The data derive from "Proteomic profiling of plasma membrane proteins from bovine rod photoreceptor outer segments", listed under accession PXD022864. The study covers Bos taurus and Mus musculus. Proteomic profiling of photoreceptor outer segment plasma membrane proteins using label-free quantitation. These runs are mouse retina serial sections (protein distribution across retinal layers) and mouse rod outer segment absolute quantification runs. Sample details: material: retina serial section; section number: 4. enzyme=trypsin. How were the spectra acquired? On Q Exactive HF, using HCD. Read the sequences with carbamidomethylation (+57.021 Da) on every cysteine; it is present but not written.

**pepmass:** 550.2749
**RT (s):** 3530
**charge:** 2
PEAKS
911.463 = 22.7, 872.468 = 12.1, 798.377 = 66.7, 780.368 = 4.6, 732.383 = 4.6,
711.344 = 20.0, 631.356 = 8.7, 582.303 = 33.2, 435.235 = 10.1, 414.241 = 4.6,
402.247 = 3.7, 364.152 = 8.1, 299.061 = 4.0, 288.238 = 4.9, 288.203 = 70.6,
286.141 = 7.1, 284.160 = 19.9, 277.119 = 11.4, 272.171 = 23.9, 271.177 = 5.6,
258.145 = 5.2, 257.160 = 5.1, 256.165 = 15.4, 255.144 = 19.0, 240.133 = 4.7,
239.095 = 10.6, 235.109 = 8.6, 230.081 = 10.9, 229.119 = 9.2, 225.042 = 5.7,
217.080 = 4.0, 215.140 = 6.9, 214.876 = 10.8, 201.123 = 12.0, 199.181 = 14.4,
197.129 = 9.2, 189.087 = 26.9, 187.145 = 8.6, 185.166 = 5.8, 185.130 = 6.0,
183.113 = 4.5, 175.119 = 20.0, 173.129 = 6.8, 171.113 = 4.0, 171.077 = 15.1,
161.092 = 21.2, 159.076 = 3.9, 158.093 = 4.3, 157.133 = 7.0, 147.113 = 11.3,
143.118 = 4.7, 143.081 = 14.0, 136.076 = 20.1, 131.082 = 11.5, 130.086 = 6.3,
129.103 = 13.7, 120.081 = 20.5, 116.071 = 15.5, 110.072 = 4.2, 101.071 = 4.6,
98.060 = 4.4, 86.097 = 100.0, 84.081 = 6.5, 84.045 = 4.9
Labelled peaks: y1 +R = 175.119 | y2 +P = 272.171 | y3 +Y = 435.235 | y4 +F = 582.303 | y5 +E = 711.344 | y6 +S = 798.377 | y7 +L = 911.463 | b2 +ST = 189.087 | y1-NH3 = 158.093 | y2-NH3 = 255.144 | y6-H2O = 780.368 | b2-H2O = 171.077 | b3-H2O = 284.160 | a2 = 161.092 | internal-LS-CO = 173.129 | internal-LS-H2O = 183.113 | internal-TL-CO = 187.145 | internal-TL-H2O = 197.129 | internal-LS = 201.123 | internal-TL = 215.140 | internal-SE = 217.080 | internal-EF = 277.119 | internal-SEF = 364.152 | immonium E-H2O = 84.045 | immonium L/I = 86.097 | immonium F = 120.081 | immonium Y = 136.076
Leading candidate: STLSEFYPR
Assignment confidence: 99%
Other candidates: none
PTMs: none | Molecular formula: C50H74N12O16 | Calculated mass: 1098.5346 Da | Precursor mass error: +0.6 ppm | Precursor neutral mass: 1098.535 Da | Cleavage: one end was not made by the enzyme | Order not shown by the fragments: S1-T2